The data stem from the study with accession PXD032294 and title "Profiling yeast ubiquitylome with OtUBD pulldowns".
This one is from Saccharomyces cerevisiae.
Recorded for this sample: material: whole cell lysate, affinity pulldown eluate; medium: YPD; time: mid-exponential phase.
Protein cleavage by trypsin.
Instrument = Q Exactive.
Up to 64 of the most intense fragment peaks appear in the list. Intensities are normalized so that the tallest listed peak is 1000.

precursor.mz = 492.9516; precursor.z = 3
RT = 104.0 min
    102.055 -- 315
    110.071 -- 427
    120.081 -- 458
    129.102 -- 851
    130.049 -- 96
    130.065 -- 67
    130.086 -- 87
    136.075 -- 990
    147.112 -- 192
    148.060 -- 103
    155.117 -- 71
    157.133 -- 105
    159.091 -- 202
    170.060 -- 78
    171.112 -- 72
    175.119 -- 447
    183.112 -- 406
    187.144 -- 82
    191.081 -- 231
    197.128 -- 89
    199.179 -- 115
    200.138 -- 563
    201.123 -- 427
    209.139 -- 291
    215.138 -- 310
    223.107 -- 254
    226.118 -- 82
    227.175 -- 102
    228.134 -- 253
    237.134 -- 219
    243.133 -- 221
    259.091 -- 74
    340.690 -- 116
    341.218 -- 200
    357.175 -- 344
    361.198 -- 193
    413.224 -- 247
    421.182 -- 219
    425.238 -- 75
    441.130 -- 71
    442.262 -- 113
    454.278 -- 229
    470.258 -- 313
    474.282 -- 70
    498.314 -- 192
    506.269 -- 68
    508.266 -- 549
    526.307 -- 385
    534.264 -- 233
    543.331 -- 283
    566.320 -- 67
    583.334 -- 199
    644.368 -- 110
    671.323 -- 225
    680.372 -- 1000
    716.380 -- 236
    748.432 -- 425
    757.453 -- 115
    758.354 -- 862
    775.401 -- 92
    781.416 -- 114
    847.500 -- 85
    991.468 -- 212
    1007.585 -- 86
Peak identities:
m/z 102.055: imm E
m/z 110.071: imm H
m/z 129.102: y(1)-H2O
m/z 130.086: y(1)-NH3
m/z 147.112: y(1)
m/z 215.138: a(2)
m/z 243.133: b(2)
m/z 340.690: y(6)^2
m/z 341.218: internal NIL
m/z 357.175: b(3)
m/z 421.182: internal PEGH
m/z 442.262: a(4)
m/z 454.278: y(4)
m/z 470.258: b(4)
m/z 534.264: internal PEGHI
m/z 566.320: b(5)-NH3
m/z 583.334: b(5)
m/z 680.372: y(6)
m/z 781.416: y(7)
m/z 1007.585: y(9)
Hits: {"LENILLTPEGHIK": "99%"}
PTMs: none; Monoisotopic mass: 1475.8348 Da; Explained intensity: 35%; Bonds covered: 8 of 12; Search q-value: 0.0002; Organism: Saccharomyces cerevisiae; Order taken from the database: L1-E2, P8-E9, G10-I12